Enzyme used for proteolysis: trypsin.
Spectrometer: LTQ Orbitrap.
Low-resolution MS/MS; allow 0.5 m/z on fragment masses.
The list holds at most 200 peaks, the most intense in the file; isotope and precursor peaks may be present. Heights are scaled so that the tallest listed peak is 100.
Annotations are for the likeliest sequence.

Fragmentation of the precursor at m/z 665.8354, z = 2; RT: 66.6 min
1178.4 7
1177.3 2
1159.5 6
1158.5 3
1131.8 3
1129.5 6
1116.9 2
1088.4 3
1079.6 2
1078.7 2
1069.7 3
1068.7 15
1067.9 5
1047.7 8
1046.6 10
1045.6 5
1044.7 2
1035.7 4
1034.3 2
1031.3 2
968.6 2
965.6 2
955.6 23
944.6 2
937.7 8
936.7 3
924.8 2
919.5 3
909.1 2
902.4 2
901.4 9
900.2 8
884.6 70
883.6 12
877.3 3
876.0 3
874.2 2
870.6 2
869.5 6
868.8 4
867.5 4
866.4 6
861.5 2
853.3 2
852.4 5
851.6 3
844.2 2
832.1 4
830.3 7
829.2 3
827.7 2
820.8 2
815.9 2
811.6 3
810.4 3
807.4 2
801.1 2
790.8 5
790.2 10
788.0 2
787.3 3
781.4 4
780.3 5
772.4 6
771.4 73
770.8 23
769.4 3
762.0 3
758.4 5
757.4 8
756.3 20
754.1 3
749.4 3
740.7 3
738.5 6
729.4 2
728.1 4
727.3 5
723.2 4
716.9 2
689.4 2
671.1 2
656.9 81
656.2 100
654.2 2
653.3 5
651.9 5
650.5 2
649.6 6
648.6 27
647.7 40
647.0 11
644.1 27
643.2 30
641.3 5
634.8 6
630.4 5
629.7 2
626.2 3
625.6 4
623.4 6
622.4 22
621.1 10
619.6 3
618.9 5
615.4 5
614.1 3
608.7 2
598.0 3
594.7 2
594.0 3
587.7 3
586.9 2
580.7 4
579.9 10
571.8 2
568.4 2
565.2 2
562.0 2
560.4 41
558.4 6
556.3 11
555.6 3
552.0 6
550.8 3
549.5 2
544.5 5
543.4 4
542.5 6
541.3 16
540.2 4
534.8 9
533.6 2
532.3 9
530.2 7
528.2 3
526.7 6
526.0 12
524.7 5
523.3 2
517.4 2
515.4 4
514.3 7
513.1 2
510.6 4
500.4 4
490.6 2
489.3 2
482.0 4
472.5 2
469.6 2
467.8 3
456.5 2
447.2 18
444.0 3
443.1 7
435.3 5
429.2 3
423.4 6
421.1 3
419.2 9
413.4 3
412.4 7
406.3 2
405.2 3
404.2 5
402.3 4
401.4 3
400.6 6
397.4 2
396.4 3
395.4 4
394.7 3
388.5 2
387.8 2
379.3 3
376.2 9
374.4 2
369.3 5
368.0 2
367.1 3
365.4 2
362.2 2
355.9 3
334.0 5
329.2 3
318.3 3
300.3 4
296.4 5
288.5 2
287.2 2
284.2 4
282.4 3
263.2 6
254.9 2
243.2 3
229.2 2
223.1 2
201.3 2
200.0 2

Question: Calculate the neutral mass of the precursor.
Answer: Neutral mass = 2 × (m/z − 1.00728) = 1329.656 Da.

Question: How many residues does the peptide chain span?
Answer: 11 residues long.

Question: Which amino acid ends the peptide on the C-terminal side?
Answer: Residue: lysine (K).

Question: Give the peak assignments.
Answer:
mz,ion
284.2,y2
412.4,y3
541.3,y4
771.4,y6
884.6,y7
955.6,y8
1068.7,y9
534.8,y9^2+
263.2,b2
376.2,b3
447.2,b4
560.4,b5
919.5,b8
526.0,y9-H2O^2+
429.2,b4-H2O
901.4,b8-H2O
532.3,a5
542.5,y4 iso1
902.4,b8-H2O iso1
1069.7,y9 iso1

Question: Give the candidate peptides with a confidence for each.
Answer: FDLALTEEQMK[+6.0201]
Confidence: confident, 99%